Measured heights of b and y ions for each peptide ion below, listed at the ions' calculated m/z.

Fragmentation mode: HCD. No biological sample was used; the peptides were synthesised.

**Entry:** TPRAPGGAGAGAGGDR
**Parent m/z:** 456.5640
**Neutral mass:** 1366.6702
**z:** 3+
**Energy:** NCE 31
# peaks
175.12	15.4 "y1"
199.11	2.8 "b2"
238.12	5.5 "y5^2"
266.63	5.3 "y6^2"
319.17	5.7 "b7^2"
347.17	8.5 "y3"
354.69	15.6 "b8^2"
355.21	4.4 "b3"
383.20	24.4 "b9^2"
404.19	59.2 "y4"
418.72	8.4 "b10^2"
447.23	8.8 "b11^2"
475.23	24.9 "y5"
532.25	100.0 "y6"
603.28	13.5 "y7"
637.34	22.3 "b7"
660.31	20.4 "y8"
708.38	18.0 "b8"
765.40	42.0 "b9"
836.44	6.1 "b10"
893.46	4.7 "b11"
$$$$

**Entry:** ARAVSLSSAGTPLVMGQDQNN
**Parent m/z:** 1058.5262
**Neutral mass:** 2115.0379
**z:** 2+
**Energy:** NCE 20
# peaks
247.10	8.1 "y2"
375.16	6.7 "y3"
398.25	13.5 "b4"
485.28	6.3 "b5"
490.19	14.2 "y4"
598.37	12.9 "b6"
675.27	31.7 "y6"
685.40	6.9 "b7"
772.43	14.3 "b8"
806.31	54.0 "y7"
843.47	32.5 "b9"
871.45	8.9 "b18^2"
905.38	24.5 "y8"
935.48	13.2 "b19^2"
992.50	34.1 "b20^2"
1001.54	100.0 "b11"
1115.52	65.9 "y10"
1211.67	30.4 "b13"
1216.56	7.3 "y11"
1273.58	10.2 "y12"
1310.74	78.5 "b14"
1344.62	8.8 "y13"
1441.78	45.3 "b15"
1626.86	17.9 "b17"
1741.89	6.2 "b18"
$$$$

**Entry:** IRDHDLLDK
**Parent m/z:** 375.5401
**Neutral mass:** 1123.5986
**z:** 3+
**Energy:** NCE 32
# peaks
147.11	21.1 "y1"
188.12	0.2 "y3^2"
193.11	0.3 "b3^2"
244.66	0.3 "y4^2"
261.64	23.7 "b4^2"
262.14	34.3 "y2"
270.19	3.1 "b2"
319.16	100.0 "b5^2"
370.70	1.2 "y6^2"
375.22	14.3 "y3"
375.70	16.1 "b6^2"
385.22	12.9 "b3"
428.21	0.4 "y7^2"
432.24	1.5 "b7^2"
488.31	5.5 "y4"
489.75	2.8 "b8^2"
506.26	1.3 "y8^2"
522.28	11.8 "b4"
603.33	3.8 "y5"
637.31	37.8 "b5"
750.39	8.3 "b6"
863.47	0.3 "b7"
$$$$

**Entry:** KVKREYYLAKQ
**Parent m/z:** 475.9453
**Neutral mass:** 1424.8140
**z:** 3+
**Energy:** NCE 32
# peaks
147.08	100.0 "y1"
228.17	11.1 "b2"
275.17	18.6 "y2"
346.21	7.3 "y3"
402.74	6.5 "b6^2"
459.29	4.6 "y4"
484.27	15.0 "b7^2"
540.81	29.4 "b8^2"
576.33	63.8 "b9^2"
599.83	34.8 "y9^2"
640.38	18.3 "b10^2"
649.37	42.6 "y10^2"
804.47	4.0 "b6"
967.54	9.8 "b7"
1080.62	13.9 "b8"
1151.66	29.6 "b9"
$$$$

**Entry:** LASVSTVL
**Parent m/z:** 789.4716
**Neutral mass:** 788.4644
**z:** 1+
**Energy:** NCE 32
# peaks
132.10	1.3 "y1"
185.13	64.1 "b2"
231.17	31.5 "y2"
272.16	100.0 "b3"
332.22	3.0 "y3"
371.23	48.6 "b4"
419.25	3.9 "y4"
458.26	10.8 "b5"
518.32	1.1 "y5"
559.31	9.9 "b6"
658.38	2.3 "b7"
$$$$

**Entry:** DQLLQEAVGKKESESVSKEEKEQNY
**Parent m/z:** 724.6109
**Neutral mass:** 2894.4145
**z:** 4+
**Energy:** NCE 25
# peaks
182.08	5.9 "y1"
244.09	83.3 "b2"
296.12	3.5 "y2"
357.18	34.5 "b3"
424.18	0.9 "y3"
470.21	0.4 "y7^2"
470.26	6.7 "b4"
534.25	3.8 "y8^2"
577.77	2.1 "y9^2"
581.30	0.7 "b16^3"
598.32	1.2 "b5"
605.29	2.0 "y15^3"
647.98	0.9 "y16^3"
666.99	5.6 "y17^3"
670.82	4.3 "y11^2"
681.32	2.1 "y5"
700.01	3.4 "y18^3"
723.69	6.1 "y19^3"
727.36	0.9 "b6"
739.04	1.3 "b20^3"
766.71	14.7 "y20^3"
778.40	0.7 "b14^2"
778.86	2.4 "y13^2"
798.40	2.8 "b7"
809.39	47.2 "y21^3"
821.92	0.8 "b15^2"
824.75	3.5 "b22^3"
843.38	3.8 "y14^2"
847.09	88.9 "y22^3"
867.44	3.8 "b23^3"
884.78	100.0 "y23^3"
905.45	2.2 "b24^3"
907.43	2.7 "y15^2"
914.97	1.2 "b17^2"
939.41	4.1 "y7"
979.02	1.2 "b18^2"
999.98	2.5 "y17^2"
1085.04	1.2 "y19^2"
1149.56	1.3 "y20^2"
1154.53	0.8 "y9"
1213.59	1.0 "y21^2"
$$$$

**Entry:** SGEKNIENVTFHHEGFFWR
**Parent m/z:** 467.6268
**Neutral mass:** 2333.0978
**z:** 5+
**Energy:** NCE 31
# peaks
145.06	13.4 "b2"
175.12	36.5 "y1"
254.64	12.0 "y3^2"
274.10	6.2 "b3"
315.17	5.2 "b6^2"
361.20	100.0 "y2"
402.20	7.4 "b4"
455.22	7.2 "y10^3"
489.73	25.8 "y7^2"
508.27	71.9 "y3"
516.24	48.5 "b5"
558.26	57.7 "y8^2"
560.60	8.9 "b15^3"
629.33	27.8 "b6"
631.80	37.7 "y9^2"
655.34	9.0 "y4"
682.32	66.1 "y10^2"
712.36	27.3 "y5"
731.85	15.2 "y11^2"
758.37	8.0 "b7"
788.88	17.8 "y12^2"
840.39	7.9 "b15^2"
841.40	33.1 "y6"
872.41	11.6 "b8"
978.46	35.2 "y7"
$$$$

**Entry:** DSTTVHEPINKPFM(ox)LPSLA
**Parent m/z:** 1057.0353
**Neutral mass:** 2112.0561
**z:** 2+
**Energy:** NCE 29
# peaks
203.14	7.2 "y2"
387.22	72.9 "y4"
405.16	7.1 "b4"
500.31	15.1 "y5"
504.23	5.5 "b5"
641.29	45.7 "b6"
647.34	4.5 "y6"
733.87	2.8 "b13^2"
770.33	100.0 "b7"
805.42	26.9 "y14^2"
807.39	9.9 "b14^2"
863.93	36.5 "b15^2"
867.38	3.0 "b8"
891.46	20.1 "y8"
905.48	3.4 "y16^2"
912.45	7.7 "b16^2"
955.97	15.7 "b17^2"
980.47	22.4 "b9"
999.52	10.6 "y18^2"
1012.51	27.6 "b18^2"
1019.56	9.5 "y9"
1094.51	16.0 "b10"
1133.60	6.3 "y10"
1222.61	15.6 "b11"
1343.74	35.8 "y12"
1466.73	4.2 "b13"
1472.78	4.6 "y13"
$$$$

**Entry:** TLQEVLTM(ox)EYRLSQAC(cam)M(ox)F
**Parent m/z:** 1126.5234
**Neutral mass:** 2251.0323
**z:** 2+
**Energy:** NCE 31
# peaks
215.14	14.5 "b2"
313.12	89.9 "y2"
343.20	46.6 "b3"
472.24	89.6 "b4"
473.15	100.0 "y3"
544.19	30.1 "y4"
571.31	44.1 "b5"
759.28	8.9 "y6"
1028.47	36.6 "y8"
1191.53	14.4 "y9"
1320.57	17.0 "y10"
$$$$

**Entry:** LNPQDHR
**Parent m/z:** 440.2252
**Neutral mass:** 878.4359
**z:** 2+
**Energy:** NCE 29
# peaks
175.12	18.0 "y1"
228.13	22.4 "b2"
312.18	58.3 "y2"
326.66	98.0 "y5^2"
427.20	14.6 "y3"
555.26	12.3 "y4"
652.32	100.0 "y5"
$$$$

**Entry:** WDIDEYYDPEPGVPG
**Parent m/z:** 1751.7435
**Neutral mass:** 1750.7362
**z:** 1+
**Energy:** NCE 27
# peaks
426.23	59.3 "y5"
652.33	82.0 "y7"
767.36	14.7 "y8"
822.33	28.4 "b6"
930.42	12.1 "y9"
985.39	21.8 "b7"
1100.42	99.0 "b8"
1326.52	100.0 "b10"
1579.66	83.0 "b13"
$$$$

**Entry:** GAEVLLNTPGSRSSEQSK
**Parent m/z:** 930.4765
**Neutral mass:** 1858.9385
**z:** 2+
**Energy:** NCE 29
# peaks
129.07	12.4 "b2"
147.11	6.5 "y1"
234.14	12.3 "y2"
258.11	38.1 "b3"
357.18	48.7 "b4"
362.20	6.4 "y3"
470.26	46.8 "b5"
583.34	20.7 "b6"
639.31	7.0 "y12^2"
665.31	4.6 "y6"
685.36	2.7 "b14^2"
695.85	22.3 "y13^2"
697.39	4.8 "b7"
752.39	23.0 "y14^2"
798.44	11.8 "b8"
801.93	14.1 "y15^2"
857.42	3.4 "b17^2"
866.45	10.5 "y16^2"
908.44	8.3 "y8"
965.46	5.6 "y9"
1062.52	100.0 "y10"
1163.57	37.9 "y11"
1195.64	4.0 "b12"
1277.61	67.9 "y12"
1390.69	41.5 "y13"
1498.75	10.3 "b15"
1503.78	23.4 "y14"
1626.81	5.9 "b16"
$$$$